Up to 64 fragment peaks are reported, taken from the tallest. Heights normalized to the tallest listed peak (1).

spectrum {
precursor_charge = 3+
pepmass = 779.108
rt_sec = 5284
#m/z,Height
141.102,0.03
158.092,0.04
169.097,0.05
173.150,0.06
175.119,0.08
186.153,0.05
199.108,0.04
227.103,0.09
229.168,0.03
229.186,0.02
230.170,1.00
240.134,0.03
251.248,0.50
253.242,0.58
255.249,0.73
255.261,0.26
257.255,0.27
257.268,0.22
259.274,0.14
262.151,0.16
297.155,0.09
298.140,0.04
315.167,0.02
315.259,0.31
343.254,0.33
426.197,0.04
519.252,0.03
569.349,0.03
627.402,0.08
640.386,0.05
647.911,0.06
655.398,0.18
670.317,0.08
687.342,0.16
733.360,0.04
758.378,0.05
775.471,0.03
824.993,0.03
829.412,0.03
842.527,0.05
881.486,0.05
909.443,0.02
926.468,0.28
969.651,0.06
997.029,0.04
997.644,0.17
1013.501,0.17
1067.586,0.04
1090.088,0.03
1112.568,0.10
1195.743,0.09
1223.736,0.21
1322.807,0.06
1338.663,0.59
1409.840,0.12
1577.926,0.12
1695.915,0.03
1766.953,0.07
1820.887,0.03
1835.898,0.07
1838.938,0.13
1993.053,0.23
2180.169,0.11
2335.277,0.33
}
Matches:
  (+229.16)-LPEAK(+229.16)PEVSPAAPAQESR (secure)
Calculated monoisotopic mass: 2334.2949 Da
Matched intensity: 56%
Cleavages seen: 13 of 17
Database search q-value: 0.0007
Species: Cyprinodon variegatus
Measured neutral mass: 2334.302 Da
Peaks accounted for:
- 158.092: y1-NH3
- 175.119: y1
- 230.170: tag ion
- 240.134: int(PAA)
- 262.151: y2
- 297.155: int(PAQ)
- 298.140: int(PEA)
- 315.259: a1
- 343.254: b1
- 426.197: int(PAQE)
- 519.252: y4
- 569.349: b3
- 640.386: b4
- 655.398: int(PEAK(+229.16))
- 670.317: y6-NH3
- 687.342: y6
- 758.378: y7
- 824.993: b12 2+
- 829.412: y8
- 881.486: int(PEAK(+229.16)PE)
- 909.443: y9-NH3
- 926.468: y9
- 969.651: a5
- 997.029: y17 2+
- 997.644: b5
- 1013.501: y10
- 1112.568: y11
- 1195.743: a7
- 1223.736: b7
- 1322.807: b8
- 1338.663: y13
- 1409.840: b9
- 1577.926: b11
- 1695.915: y14
- 1766.953: y15
- 1993.053: y17

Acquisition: The sample is from Cyprinodon variegatus. Liver proteins extracted in urea/thiourea/CHAPS by sonication, acetone precipitated, trypsin digested, TMT10-plex labelled, pooled, high-pH reversed-phase fractionated into 8 fractions; nanoLC (EASY-nLC) ESI-MS/MS on LTQ Orbitrap Elite. Sample details: run type: fraction series; material: liver; sex: male; TMT mix: 5 ethinyl estradiol 100 ng/L pools and 5 solvent control (DMSO) pools; time: 7 days exposure. The protein sample was treated with trypsin for digestion. The spectra were recorded on LTQ Orbitrap Elite.